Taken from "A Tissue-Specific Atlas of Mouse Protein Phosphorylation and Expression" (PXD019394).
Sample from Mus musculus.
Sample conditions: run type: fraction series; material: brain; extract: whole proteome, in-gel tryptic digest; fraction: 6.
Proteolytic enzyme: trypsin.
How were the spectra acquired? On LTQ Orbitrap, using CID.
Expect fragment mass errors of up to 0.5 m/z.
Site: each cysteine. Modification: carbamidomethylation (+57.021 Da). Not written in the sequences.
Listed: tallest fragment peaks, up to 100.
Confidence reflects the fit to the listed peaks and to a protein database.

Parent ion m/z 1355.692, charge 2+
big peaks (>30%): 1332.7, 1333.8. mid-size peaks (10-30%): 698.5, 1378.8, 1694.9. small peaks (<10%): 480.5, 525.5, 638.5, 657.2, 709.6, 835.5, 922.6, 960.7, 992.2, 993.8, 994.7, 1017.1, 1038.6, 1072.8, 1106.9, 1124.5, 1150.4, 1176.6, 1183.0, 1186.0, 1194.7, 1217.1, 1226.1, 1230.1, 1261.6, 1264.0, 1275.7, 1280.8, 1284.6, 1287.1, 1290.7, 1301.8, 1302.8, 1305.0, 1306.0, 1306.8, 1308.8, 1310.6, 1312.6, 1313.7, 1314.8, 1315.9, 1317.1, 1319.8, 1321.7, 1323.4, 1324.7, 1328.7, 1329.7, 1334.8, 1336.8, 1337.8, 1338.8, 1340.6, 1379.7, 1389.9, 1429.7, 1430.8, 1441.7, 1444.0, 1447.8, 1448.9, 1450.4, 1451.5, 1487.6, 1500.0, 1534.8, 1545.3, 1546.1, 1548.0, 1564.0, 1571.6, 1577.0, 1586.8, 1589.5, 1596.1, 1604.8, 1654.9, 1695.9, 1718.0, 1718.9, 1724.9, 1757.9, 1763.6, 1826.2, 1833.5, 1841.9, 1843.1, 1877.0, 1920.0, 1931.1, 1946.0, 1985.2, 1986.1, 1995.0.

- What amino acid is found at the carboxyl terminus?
  Lysine, K.

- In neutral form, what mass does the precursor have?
  The value is 2709.369 Da, the product of (m/z − 1.00728) and 2.

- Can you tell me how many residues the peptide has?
  Number of residues: 25.

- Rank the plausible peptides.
  #1 ALGVALLACFCSDPELASHPQVLNK [very strong, 99%]

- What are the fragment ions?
  b(6) 525.5, b(7) 638.5, y(6) 698.5, b(8) 709.6, y(7) 835.5, y(8) 922.6, y(9) 993.8, y(9) isotope 994.7, y(10) 1106.9, y(23)++ 1264.0, y(12)-H2O 1314.8, y(12)-NH3 1315.9, y(12)-NH3 isotope 1317.1, y(12) 1332.7, y(12) isotope 1333.8, b(13) 1378.8, b(13) isotope 1379.7, y(13)-NH3 1430.8, y(14) 1534.8, b(15)-H2O 1586.8, b(15) 1604.8, y(15) 1694.9, y(15) isotope 1695.9, b(16) 1718.0, b(16) isotope 1718.9, y(16) 1841.9, b(19)-H2O 1995.0